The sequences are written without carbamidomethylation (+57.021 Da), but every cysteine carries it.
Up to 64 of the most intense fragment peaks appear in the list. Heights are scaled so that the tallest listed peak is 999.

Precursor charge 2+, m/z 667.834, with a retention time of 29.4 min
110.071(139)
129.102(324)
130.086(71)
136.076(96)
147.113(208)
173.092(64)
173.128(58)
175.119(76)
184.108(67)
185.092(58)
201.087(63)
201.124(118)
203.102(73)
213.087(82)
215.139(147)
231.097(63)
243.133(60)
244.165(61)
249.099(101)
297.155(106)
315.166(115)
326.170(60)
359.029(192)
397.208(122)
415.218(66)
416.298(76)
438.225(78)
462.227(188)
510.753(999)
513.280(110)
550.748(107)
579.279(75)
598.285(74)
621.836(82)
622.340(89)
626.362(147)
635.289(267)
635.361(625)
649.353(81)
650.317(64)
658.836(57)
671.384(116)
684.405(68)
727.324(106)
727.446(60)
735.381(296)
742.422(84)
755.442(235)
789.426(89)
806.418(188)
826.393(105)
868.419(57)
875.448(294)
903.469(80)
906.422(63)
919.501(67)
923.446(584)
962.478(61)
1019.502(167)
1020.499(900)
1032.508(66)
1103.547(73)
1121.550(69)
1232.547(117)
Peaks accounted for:
y9^2+	510.753
y9	1020.499
y8	923.446
y1-H2O	129.102
y1	147.113
y8^2+	462.227
y3	397.208
b2	201.124
b3	315.166
y6	727.324
b3-H2O	297.155
y7	826.393
imm(Y)	136.076
y5	598.285
y1-NH3	130.086
y8-NH3	906.422
internal-PVE	326.170
a2	173.128
Peptide candidates:
- LSNPPVENSSYK, firm
Formula: C58H91N15O21
Calculated monoisotopic mass: 1333.6514 Da
Bonds covered: 8 of 11
Measured neutral mass: 1333.653 Da
Order not fixed by the main ion series: L1-S2, N8-S9, S10-Y11
Apparently also in the isolation window: ETAENYLGHTAK (2+, m/z 667.32): b2 231.097, y5 513.280, y6 626.362, y7 789.426, y8 903.469, y9 1032.508, y10 1103.547

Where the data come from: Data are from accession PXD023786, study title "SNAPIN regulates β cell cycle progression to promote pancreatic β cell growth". Material from Mus musculus was analysed. Recorded for this sample: strain: Min6; material: pancreatic beta cell line cells; treatment: anti-Flag pull-down; extract: Flag immunoprecipitation eluate. The peptides result from digestion with trypsin. Run on Orbitrap Fusion Lumos, fragmented with HCD.